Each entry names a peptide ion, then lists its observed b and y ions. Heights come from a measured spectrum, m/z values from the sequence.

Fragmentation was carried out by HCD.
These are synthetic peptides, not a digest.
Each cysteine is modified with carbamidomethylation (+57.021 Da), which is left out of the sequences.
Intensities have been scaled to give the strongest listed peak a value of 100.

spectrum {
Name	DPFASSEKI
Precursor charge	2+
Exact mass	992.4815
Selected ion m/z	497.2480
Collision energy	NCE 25
m/e  INTENSITY  ion
132.102  14  y1
213.087  47  b2
260.197  18  y2
360.155  54  b3
389.239  5  y3
391.208  17  y7(2+)
431.193  36  b4
431.701  6  b8(2+)
439.735  67  y8(2+)
476.271  18  y4
518.225  12  b5
563.304  94  y5
605.257  3  b6
634.341  100  y6
734.299  12  b7
781.409  74  y7
862.394  8  b8
878.462  2  y8
}

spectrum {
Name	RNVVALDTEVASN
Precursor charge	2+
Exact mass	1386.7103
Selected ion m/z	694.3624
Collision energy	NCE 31
m/e  INTENSITY  ion
133.061  41  y1
220.093  52  y2
291.130  17  y3
327.208  2  b6(2+)
370.220  4  b3
384.722  3  b7(2+)
390.198  6  y4
435.246  10  b8(2+)
469.288  14  b4
499.767  16  b9(2+)
540.325  17  b5
549.301  8  b10(2+)
584.820  3  b11(2+)
653.409  22  b6
768.436  36  b7
869.484  14  b8
998.527  100  b9
1097.595  38  b10
1168.632  43  b11
1255.664  7  b12
}

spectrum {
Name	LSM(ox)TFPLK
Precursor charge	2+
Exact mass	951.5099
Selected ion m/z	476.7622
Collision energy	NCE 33
m/e  INTENSITY  ion
147.113  42  y1
201.123  15  b2
260.197  10  y2
348.159  2  b3
357.250  100  y3
376.704  2  y6(2+)
420.220  5  y7(2+)
504.318  17  y4
605.366  30  y5
693.328  3  b6
752.401  22  y6
839.433  48  y7
}

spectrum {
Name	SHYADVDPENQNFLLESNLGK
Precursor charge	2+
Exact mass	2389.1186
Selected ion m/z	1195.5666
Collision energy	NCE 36
m/e  INTENSITY  ion
147.113  4  y1
204.134  14  y2
225.098  100  b2
317.218  10  y3
388.162  54  b3
431.261  4  y4
459.199  12  b4
518.293  13  y5
574.226  26  b5
647.336  11  y6
673.294  10  b6
759.318  2  b13(2+)
760.420  9  y7
788.321  22  b7
815.860  2  b14(2+)
873.504  5  y8
1014.416  4  b9
1020.572  3  y9
1128.459  2  b10
1134.615  4  y10
1370.561  2  b12
1602.812  4  y14
}

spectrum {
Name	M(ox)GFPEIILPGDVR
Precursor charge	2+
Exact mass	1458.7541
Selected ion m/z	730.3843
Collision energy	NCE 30
m/e  INTENSITY  ion
175.119  2  y1
205.064  26  b2
274.187  24  y2
352.133  60  b3
543.289  29  y5
554.822  11  y10(2+)
578.228  2  b5
628.356  3  y11(2+)
656.373  16  y6
691.312  3  b6
769.457  19  y7
804.396  3  b7
882.541  12  y8
917.480  2  b8
1011.583  5  y9
1108.636  100  y10
1255.704  1  y11
}

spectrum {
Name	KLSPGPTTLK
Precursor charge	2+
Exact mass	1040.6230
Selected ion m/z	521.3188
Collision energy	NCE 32
m/e  INTENSITY  ion
147.113  17  y1
242.186  23  b2
260.197  7  y2
329.218  17  b3
357.213  8  y7(2+)
361.245  4  y3
391.724  2  b8(2+)
400.729  5  y8(2+)
483.293  1  b5
559.345  8  y5
616.366  17  y6
681.393  2  b7
713.419  82  y7
782.441  20  b8
800.451  100  y8
895.525  11  b9
913.535  34  y9
}

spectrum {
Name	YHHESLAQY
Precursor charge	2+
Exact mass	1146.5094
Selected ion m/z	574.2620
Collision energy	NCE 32
m/e  INTENSITY  ion
182.081  67  y1
301.130  29  b2
310.140  18  y2
327.635  21  b5(2+)
384.177  43  b6(2+)
419.696  70  b7(2+)
438.188  38  b3
483.725  23  b8(2+)
567.231  33  b4
654.263  61  b5
767.347  69  b6
838.384  100  b7
847.394  4  y7
966.443  21  b8
984.453  3  y8
}

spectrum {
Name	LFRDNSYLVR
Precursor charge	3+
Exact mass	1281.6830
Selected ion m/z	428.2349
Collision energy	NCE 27
m/e  INTENSITY  ion
175.119  13  y1
194.139  3  y3(2+)
261.160  1  b2
274.187  28  y2
275.671  3  y4(2+)
323.669  1  b5(2+)
367.185  4  b6(2+)
387.271  75  y3
511.773  25  y8(2+)
532.288  3  b4
550.335  26  y4
585.307  100  y9(2+)
637.367  5  y5
646.331  11  b5
733.363  22  b6
751.410  1  y6
866.437  2  y7
896.426  6  b7
}

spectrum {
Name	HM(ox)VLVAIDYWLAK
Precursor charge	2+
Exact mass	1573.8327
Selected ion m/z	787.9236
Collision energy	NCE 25
m/e  INTENSITY  ion
147.113  25  y1
218.150  33  y2
285.102  100  b2
331.234  25  y3
384.170  33  b3
497.254  33  b4
596.323  33  b5
622.810  8  b10(2+)
667.360  25  b6
680.377  42  y5
719.394  17  y12(2+)
780.444  8  b7
795.404  25  y6
895.471  42  b8
908.488  17  y7
979.525  67  y8
1058.534  33  b9
1078.593  50  y9
1191.677  67  y10
1244.613  25  b10
1290.746  100  y11
1357.697  17  b11
1437.781  33  y12
}

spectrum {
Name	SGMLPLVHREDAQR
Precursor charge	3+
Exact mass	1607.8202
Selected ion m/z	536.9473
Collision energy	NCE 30
m/e  INTENSITY  ion
145.061  1  b2
175.119  2  y1
276.101  15  b3
374.215  4  y3
389.185  1  b4
456.226  2  y7(2+)
505.760  4  y8(2+)
562.302  4  y9(2+)
610.828  100  y10(2+)
667.370  18  y11(2+)
732.891  7  y12(2+)
761.401  4  y13(2+)
}

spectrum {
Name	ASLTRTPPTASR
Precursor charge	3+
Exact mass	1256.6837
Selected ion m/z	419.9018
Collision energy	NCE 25
m/e  INTENSITY  ion
159.076  18  b2
175.119  2  y1
262.151  2  y2
265.158  1  b5(2+)
266.148  3  y5(2+)
314.674  18  y6(2+)
315.682  4  b6(2+)
333.188  8  y3
364.208  5  b7(2+)
412.735  2  b8(2+)
434.236  14  y4
443.249  5  y8(2+)
493.773  52  y9(2+)
529.309  5  b5
531.289  37  y5
550.315  100  y10(2+)
593.831  59  y11(2+)
628.341  8  y6
630.357  15  b6
729.389  2  y7
}

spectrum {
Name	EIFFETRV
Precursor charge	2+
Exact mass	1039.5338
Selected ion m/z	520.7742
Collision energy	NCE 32
m/e  INTENSITY  ion
118.086  2  y1
243.134  18  b2
274.187  3  y2
326.177  5  y5(2+)
375.235  38  y3
390.202  3  b3
399.711  4  y6(2+)
504.278  69  y4
651.346  80  y5
798.414  100  y6
}

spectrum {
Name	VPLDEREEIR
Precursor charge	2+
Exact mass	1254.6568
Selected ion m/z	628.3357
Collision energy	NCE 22
m/e  INTENSITY  ion
175.119  16  y1
288.203  100  y2
351.698  4  y5(2+)
416.220  83  y6(2+)
417.246  6  y3
425.239  14  b4
473.733  9  y7(2+)
530.275  6  y8(2+)
554.282  7  b5
578.801  15  y9(2+)
702.389  5  y5
710.383  3  b6
831.432  11  y6
839.426  5  b7
968.468  82  b8
1081.552  10  b9
}